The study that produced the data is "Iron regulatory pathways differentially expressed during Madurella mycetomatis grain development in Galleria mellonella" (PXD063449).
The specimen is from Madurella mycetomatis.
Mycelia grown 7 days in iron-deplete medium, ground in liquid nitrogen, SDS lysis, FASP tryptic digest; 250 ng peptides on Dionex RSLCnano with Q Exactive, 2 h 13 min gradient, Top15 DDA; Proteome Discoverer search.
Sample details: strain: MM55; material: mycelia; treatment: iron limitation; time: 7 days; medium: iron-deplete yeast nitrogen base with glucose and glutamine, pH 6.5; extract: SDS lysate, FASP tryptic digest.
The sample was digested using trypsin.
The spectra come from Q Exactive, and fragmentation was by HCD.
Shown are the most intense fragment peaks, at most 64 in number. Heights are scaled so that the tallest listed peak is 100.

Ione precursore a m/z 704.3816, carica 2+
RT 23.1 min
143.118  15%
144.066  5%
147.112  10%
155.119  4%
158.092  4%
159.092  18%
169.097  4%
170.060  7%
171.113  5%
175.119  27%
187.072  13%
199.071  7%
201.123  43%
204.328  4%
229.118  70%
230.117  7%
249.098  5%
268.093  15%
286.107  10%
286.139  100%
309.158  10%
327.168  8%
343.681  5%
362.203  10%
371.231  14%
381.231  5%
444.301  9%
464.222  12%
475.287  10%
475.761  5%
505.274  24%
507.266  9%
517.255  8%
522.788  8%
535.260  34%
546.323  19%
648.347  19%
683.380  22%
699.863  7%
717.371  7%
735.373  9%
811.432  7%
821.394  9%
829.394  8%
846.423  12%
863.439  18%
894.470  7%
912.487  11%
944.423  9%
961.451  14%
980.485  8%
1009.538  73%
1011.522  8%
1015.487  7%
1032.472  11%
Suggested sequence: VEGIPTQHALSGAK, high, 99%
Monoisotopic mass: 1406.7518 Da; Share of listed intensity explained: 62%; Backbone bonds with an ion: 9 of 13; From protein: sphingolipid C(9)-methyltransferase (MMYC01_203310, A0A175W8H5); Measured neutral mass: 1406.749 Da
Annotation: 147.112 -> y1 | 362.203 -> y4 | 475.287 -> y5 | 546.323 -> y6 | 683.380 -> y7 | 912.487 -> y9 | 1009.538 -> y10 | 505.274 -> y10++ | 229.118 -> b2 | 286.139 -> b3 | 894.470 -> y9-H2O | 201.123 -> a2 | 143.118 -> internal-GI-CO | 171.113 -> internal-GI | 187.072 -> internal-EG | 309.158 -> internal-PTQ-H2O | 327.168 -> internal-PTQ | 464.222 -> internal-PTQH | 535.260 -> internal-PTQHA | 648.347 -> internal-PTQHAL